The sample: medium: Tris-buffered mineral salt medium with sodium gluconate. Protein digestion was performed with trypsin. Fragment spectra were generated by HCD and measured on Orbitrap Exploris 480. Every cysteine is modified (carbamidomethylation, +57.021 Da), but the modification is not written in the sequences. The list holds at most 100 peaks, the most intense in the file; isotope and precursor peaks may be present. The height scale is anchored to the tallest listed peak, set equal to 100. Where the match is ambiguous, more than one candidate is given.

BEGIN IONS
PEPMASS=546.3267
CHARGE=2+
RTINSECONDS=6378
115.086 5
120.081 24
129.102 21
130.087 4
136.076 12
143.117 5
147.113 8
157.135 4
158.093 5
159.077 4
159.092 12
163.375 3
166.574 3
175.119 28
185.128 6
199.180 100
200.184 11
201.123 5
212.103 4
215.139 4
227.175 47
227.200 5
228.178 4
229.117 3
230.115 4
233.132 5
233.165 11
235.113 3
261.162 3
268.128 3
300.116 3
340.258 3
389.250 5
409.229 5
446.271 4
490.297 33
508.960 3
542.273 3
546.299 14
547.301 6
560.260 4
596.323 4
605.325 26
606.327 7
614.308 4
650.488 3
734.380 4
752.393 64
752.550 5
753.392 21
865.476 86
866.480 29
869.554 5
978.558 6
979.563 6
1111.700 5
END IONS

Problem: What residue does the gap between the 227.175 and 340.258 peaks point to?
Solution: The match is leucine or isoleucine (L/I): gap 113.083, residue mass 113.084.

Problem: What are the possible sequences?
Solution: LIIFDTTLR
Assignment confidence: 0.99
Not ruled out: none

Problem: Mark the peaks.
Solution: imm. F at 120.081, y1-NH3 at 158.093, y1 at 175.119, a2 at 199.180, a2 isotope at 200.184, int(TL) at 215.139, b2 at 227.175, b2 isotope at 228.178, b3 at 340.258, y3 at 389.250, y4 at 490.297, y5 at 605.325, y5 isotope at 606.327, y6-H2O at 734.380, y6 at 752.393, y6 isotope at 753.392, y7 at 865.476, y7 isotope at 866.480, y8 at 978.558, y8 isotope at 979.563

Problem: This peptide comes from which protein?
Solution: 2-isopropylmalate synthase (leuA, Q1LPX2), residues 5 to 13.

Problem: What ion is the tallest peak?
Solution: m/z 199.180 is a2: the first 2 residues (LI), charge 1+, minus CO.

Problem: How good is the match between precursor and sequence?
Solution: Calc. m/z 546.3266, error +0.2 ppm.